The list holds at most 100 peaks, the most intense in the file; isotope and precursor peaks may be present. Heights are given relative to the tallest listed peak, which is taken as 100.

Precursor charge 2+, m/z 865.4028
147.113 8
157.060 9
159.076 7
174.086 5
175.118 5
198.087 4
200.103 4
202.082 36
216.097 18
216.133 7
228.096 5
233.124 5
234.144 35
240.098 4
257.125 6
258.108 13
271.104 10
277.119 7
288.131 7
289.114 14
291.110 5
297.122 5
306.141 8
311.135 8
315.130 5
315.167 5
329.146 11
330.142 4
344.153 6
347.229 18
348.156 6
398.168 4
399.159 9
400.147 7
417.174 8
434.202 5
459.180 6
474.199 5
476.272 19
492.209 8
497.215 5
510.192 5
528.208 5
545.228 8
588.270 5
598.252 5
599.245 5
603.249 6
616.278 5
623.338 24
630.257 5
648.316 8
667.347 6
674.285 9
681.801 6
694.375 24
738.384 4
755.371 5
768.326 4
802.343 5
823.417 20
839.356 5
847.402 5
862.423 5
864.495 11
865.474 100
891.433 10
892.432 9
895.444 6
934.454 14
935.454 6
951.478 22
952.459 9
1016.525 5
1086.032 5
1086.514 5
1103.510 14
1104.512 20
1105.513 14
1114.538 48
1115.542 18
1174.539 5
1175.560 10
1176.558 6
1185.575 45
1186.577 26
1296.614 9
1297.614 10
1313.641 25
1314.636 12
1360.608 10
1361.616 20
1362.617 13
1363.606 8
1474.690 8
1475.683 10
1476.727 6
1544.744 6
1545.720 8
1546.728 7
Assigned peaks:
- y9, 1114.538
- y10, 1185.575
- b2, 202.082
- y2, 234.144
- y10 iso1, 1186.577
- y11, 1313.641
- y5, 623.338
- y6, 694.375
- y8, 951.478
- y7, 823.417
- y4, 476.272
- y9 iso1, 1115.542
- internal SQ, 216.097
- y3, 347.229
- y8-NH3, 934.454
- b3, 289.114
- internal QE, 258.108
- y11 iso1, 1314.636
- internal QEA, 329.146
- b3-H2O, 271.104
- y11-NH3 iso1, 1297.614
- y11-NH3, 1296.614
- b4-H2O, 399.159
- b5, 545.228
- y11-H2O(2+), 648.316
- internal QEA-H2O, 311.135
- b4, 417.174
- y1, 147.113
- internal AYQE, 492.209
- internal FE, 277.119
- b4-NH3, 400.147
- y2-H2O, 216.133
- internal QQ, 257.125
- y8-NH3 iso1, 935.454
- internal EAF, 348.156
- b6-H2O, 598.252
- b6-NH3, 599.245
- a2, 174.086
- b5-NH3, 528.208
- internal NSQ, 330.142
- internal QA, 200.103
- internal SQ-H2O, 198.087
- internal QE-H2O, 240.098
Match: SNSQQAYQEAFEISK
ID confidence: 99%
Elemental formula: C74H112N20O28 | Calculated monoisotopic mass: 1728.7955 Da | Mass error: -2.6 ppm | Matched intensity: 55% | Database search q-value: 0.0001 | Protein: 14-3-3 protein beta/alpha (YWHAB, P31946) | Taxon: Homo sapiens | Measured neutral mass: 1728.791 Da | Termini: one end was not made by the enzyme

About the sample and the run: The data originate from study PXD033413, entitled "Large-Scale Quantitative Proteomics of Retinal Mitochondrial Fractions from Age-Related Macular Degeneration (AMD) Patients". The material is from Homo sapiens. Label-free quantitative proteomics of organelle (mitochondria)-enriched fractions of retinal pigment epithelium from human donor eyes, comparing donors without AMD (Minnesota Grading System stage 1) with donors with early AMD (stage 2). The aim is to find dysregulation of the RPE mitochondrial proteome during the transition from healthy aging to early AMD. Experimental condition: material: retinal pigment epithelium, organelle-enriched fraction; clinical group: early AMD (Minnesota Grading System stage 2). Digestion enzyme: trypsin. Instrument of acquisition: Orbitrap Fusion Lumos.